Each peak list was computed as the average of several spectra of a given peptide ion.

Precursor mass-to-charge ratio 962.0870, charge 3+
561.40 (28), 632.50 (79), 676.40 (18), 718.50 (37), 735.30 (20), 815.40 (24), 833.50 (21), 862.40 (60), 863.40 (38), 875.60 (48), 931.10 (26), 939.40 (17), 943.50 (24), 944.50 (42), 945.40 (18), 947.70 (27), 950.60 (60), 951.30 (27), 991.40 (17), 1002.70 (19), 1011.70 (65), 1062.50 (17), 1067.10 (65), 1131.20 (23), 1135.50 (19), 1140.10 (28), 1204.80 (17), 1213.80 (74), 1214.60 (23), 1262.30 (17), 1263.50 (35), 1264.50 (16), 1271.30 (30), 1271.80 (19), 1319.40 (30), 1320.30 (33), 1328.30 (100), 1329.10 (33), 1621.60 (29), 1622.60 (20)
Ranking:
- TKNDFEQGSQGQEGDSNAEGEDKAAGSK | very high, 99%
Formula: C114H178N36O52 | Bond coverage: 14 of 27 | Species: Rattus norvegicus | Residues the ladder does not order: T1-K2, Q7-S9, G11-E13, G14-D15, S16-N17, G20-E21, K23-K28
Fragment annotation: 561.40 -> y6, 676.40 -> y7, 862.40 -> y9, 991.40 -> y10, 1062.50 -> y11, 1263.50 -> y13, 632.50 -> y13^2, 718.50 -> y15^2, 875.60 -> y18^2, 939.40 -> y19^2, 1140.10 -> y23^2, 1213.80 -> y24^2, 1271.30 -> y25^2, 1328.30 -> y26^2, 735.30 -> b6, 1135.50 -> b10, 1621.60 -> b15, 947.70 -> b18^2, 1011.70 -> y21^2 or b19^2, 1262.30 -> b24^2 or y25-H2O^2, 1264.50 -> y13 M+1, 1622.60 -> b15 M+1

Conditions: Organism of origin: Rattus norvegicus. Fragmentation was carried out by CID. Fragment m/z values are accurate only to about 0.5.